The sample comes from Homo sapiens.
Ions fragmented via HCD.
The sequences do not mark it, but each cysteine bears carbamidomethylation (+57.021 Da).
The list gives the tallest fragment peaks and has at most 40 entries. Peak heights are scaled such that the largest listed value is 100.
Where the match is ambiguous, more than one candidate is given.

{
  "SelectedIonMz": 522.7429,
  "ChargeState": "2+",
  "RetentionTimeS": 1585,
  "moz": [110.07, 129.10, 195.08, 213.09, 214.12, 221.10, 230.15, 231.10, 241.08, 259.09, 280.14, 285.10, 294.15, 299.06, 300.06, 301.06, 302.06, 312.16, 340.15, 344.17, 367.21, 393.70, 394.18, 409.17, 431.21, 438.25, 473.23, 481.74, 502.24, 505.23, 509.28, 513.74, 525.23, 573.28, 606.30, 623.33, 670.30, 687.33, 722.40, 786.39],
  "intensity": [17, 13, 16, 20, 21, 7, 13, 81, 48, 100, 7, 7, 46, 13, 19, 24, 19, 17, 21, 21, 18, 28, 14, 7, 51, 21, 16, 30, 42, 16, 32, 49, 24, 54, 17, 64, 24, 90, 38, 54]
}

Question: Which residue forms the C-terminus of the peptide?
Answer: Lysine, i.e. K.

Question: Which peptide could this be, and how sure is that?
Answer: EEVNAAHM[+15.9949]K
Confidence: 0.99

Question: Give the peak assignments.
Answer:
b2+ 259.09
y6+ 687.33
a2+ 231.10
y6-CH4SO+ 623.33
y7+ 786.39
y5+ 573.28
y3+ 431.21
parent-H2O++ 513.74
b2-H2O+ 241.08
y2+ 294.15
y4+ 502.24
y7-CH4SO+ 722.40
y5-CH4SO+ 509.28
y7++ 393.70
y6-NH3+ 670.30
b5-H2O+ 525.23
y4-CH4SO+ 438.25
y6++ 344.17
internal-VN 214.12
b3-H2O+ 340.15
y3-CH4SO+ 367.21
immonium H 110.07
internal-NAAH 394.18
y1-H2O+ 129.10
y2-CH4SO+ 230.15
internal-HM[+15.9949] 285.10
internal-AAH 280.14

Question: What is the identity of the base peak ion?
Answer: The peak at m/z 259.09 is assigned to b2+, which represents the first 2 residues (EE), charge 1+.